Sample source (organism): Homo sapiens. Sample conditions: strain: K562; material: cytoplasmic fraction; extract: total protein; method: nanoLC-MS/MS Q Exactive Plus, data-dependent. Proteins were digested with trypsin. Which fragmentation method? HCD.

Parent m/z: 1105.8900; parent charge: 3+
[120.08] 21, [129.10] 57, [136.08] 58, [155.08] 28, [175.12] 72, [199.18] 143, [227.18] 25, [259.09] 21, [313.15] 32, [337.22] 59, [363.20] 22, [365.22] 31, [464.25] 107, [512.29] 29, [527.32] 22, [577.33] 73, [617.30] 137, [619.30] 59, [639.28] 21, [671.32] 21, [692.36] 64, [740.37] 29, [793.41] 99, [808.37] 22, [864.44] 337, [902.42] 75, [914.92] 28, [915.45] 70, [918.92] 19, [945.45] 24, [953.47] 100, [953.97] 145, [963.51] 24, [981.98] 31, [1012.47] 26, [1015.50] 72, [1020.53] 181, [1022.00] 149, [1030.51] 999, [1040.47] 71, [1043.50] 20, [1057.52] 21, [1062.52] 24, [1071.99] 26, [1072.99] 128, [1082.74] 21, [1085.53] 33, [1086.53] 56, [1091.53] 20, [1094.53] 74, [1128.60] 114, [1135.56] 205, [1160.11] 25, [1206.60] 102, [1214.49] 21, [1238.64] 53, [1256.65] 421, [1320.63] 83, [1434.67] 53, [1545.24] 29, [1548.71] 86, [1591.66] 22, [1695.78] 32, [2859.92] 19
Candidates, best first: {"IIN[+0.9840]GKSGTQDIQPGPLFNNNADGVATDITSTR": "firm"}
Modified residues: deamidation on N3 | Chemical formula: C140H227N41O52 | Theoretical neutral mass: 3314.6379 Da | Precursor mass error: +3.1 ppm | From protein: Zinc finger CCCH-type antiviral protein 1 (ZC3HAV1, Q7Z2W4) | Observed mass: 3314.648 Da
Identified fragments: 120.08 (immonium F); 155.08 (internal PG); 175.12 (y1); 199.18 (a2); 227.18 (b2); 363.20 (y3); 365.22 (internal PGPL); 464.25 (y4); 512.29 (internal PGPLF); 527.32 (b5); 577.33 (y5); 692.36 (y6); 793.41 (y7); 864.44 (y8); 953.47 (y18^2+); 953.97 (y18^2+ isotope); 963.51 (y9); 981.98 (y19^2+); 1015.50 (b10); 1020.53 (y10); 1022.00 (y20-NH3^2+); 1030.51 (y20^2+); 1085.53 (y21-H2O^2+); 1094.53 (y21^2+); 1128.60 (b11); 1135.56 (y11); 1206.60 (y12); 1238.64 (b12-H2O); 1256.65 (b12); 1320.63 (y13); 1434.67 (y14); 1545.24 (y30^2+); 1695.78 (y16)